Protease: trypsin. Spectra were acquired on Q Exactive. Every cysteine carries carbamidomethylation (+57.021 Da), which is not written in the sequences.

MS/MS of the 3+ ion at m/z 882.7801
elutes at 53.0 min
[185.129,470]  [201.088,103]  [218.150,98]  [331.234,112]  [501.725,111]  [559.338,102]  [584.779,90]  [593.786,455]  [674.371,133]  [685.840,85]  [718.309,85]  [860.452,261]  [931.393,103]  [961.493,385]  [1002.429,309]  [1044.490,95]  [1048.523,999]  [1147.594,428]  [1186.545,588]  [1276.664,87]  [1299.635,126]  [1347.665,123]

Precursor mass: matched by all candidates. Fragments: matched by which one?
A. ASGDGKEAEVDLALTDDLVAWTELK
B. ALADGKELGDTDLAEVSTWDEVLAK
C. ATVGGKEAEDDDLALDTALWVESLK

The answer is B. In terms of matched b and y ions, the counts are 0 for A, 16 for B and 0 for C.

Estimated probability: 0.99
Fragment assignments: 218.150 = y_2; 331.234 = y_3; 559.338 = y_5; 674.371 = y_6; 860.452 = y_7; 961.493 = y_8; 1048.523 = y_9; 1147.594 = y_10; 1276.664 = y_11; 1347.665 = y_12; 185.129 = b_2; 1186.545 = b_12; 593.786 = b_12++; 1299.635 = b_13; 685.840 = b_14++; 1044.490 = b_20++; 584.779 = b_12-H2O++; 201.088 = internal-AE